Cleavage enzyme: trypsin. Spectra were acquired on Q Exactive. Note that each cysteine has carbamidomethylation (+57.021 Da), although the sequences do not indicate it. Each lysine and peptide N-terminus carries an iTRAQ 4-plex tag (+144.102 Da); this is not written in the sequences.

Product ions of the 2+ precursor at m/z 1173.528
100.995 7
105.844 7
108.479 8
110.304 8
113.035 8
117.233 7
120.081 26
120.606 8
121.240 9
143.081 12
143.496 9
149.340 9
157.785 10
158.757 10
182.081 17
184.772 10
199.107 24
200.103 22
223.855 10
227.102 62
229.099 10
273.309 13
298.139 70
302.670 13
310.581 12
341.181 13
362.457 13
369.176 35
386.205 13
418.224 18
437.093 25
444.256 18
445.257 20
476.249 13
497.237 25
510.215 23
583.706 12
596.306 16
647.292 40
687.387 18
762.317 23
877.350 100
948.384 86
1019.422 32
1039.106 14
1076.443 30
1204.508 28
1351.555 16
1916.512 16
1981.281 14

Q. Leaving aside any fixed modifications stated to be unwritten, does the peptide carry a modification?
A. No, none to report.

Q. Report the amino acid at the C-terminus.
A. That is tyrosine (Y).

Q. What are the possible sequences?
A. LCGGDDDAAGQFFPEAAQVAY
Assignment confidence: very high

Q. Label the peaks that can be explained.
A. 120.08 is imm F; 182.08 is y_1; 200.10 is internal AAG; 298.14 is internal PEA; 369.18 is internal PEAA; 418.22 is b_2; 497.24 is internal PEAAQ; 596.31 is internal PEAAQV; 647.29 is b_5; 762.32 is b_6; 877.35 is b_7; 948.38 is b_8; 1019.42 is b_9; 1076.44 is b_10; 1204.51 is b_11

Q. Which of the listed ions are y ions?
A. y1.

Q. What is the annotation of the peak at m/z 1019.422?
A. m/z 1019.422 is labelled b_9, which refers to the first 9 residues (LCGGDDDAA), charge 1+.

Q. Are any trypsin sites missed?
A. No.

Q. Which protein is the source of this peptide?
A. Annexin A6 (Anxa6, P14824), residues 320 to 340 (not unique: other genes encoding it, 1).